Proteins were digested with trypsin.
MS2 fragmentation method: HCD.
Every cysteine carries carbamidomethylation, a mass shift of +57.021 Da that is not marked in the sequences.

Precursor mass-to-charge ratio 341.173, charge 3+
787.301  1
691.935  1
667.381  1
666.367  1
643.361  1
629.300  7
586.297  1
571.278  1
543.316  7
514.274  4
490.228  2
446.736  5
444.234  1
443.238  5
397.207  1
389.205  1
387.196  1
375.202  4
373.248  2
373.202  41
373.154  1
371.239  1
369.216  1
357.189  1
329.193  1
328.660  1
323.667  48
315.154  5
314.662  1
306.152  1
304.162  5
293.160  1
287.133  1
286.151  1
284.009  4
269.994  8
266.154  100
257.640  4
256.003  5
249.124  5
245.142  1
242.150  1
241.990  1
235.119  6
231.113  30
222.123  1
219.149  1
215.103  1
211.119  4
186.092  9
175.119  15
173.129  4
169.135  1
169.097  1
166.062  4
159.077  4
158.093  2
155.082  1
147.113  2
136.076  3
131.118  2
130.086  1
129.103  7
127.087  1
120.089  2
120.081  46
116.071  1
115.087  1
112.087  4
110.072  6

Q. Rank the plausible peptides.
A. EFVDARER
Chance of being right: 99%

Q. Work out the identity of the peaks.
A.
| m/z | ion |
|---|---|
| 266.154 | y4 2+ |
| 323.667 | y5 2+ |
| 120.081 | imm(F) |
| 373.202 | y6 2+ |
| 175.119 | y1 |
| 629.300 | y5-NH3 |
| 446.736 | y7 2+ |
| 304.162 | y2 |
| 443.238 | y3-NH3 |
| 315.154 | y5-NH3 2+ |
| 249.124 | a2 |
| 514.274 | y4-NH3 |
| 257.640 | y4-NH3 2+ |
| 112.087 | imm(R-NH3) |
| 158.093 | y1-NH3 |
| 314.662 | y5-H2O 2+ |
| 215.103 | VD internal |
| 357.189 | ARE internal |
| 222.123 | y3-NH3 2+ |
| 286.151 | y2-H2O |
| 287.133 | y2-NH3 |

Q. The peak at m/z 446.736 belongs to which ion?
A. Peak at m/z 446.736, assigned y7 2+: the last 7 residues (FVDARER), charge 2+.

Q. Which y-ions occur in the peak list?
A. y1, y2, y4, y5, y6 and y7.

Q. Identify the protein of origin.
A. Protein Wnt-5a (WNT5A, P41221), residues 195 to 202; the same sequence is also encoded elsewhere (other genes: 1).